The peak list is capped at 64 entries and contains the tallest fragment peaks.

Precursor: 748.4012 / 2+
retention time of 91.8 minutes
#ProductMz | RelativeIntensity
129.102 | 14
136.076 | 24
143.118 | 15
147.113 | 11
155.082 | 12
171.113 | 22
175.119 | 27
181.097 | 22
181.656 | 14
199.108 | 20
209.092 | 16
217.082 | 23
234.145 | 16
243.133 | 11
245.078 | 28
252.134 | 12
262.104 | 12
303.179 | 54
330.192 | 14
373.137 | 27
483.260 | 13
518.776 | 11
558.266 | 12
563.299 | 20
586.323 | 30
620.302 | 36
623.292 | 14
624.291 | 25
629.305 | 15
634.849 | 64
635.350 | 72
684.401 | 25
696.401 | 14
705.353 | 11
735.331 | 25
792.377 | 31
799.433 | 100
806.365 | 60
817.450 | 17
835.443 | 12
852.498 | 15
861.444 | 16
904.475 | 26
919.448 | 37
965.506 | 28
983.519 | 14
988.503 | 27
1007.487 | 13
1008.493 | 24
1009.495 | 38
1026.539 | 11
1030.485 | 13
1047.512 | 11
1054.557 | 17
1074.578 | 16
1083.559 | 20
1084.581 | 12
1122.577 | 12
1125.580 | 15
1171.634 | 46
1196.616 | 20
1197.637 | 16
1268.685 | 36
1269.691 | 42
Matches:
* AVLEC[+57.0215]AGVHDILAK, favoured, 65%
* EPPPGLSAEELLSR with an M+1 precursor, outside chance, 15%
Measured neutral mass: 1494.788 Da
What each peak is under the best match:
mz,ion
147.113,y1
696.401,y6
852.498,y8
1083.559,y10
171.113,b2
129.102,y1-H2O
919.448,b9-H2O
143.118,a2
Looks chimeric with: SRLEVVDPSAAAQLADTTDQR [z=3] - y1 175.119, y2 303.179, y5 620.302, b6 684.401, y6 735.331, b7 799.433, y7 806.365, b9 983.519, y9 1047.512, b10 1054.557

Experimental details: Sample from Mycobacterium tuberculosis H37Rv. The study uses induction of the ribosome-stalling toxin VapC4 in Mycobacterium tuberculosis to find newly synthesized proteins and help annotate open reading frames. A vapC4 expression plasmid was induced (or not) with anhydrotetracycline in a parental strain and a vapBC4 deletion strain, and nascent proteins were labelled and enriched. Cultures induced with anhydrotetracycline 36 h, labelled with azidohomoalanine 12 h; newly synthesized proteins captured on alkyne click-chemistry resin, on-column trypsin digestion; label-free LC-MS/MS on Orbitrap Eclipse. Protease used: trypsin. The instrument used was Orbitrap Eclipse.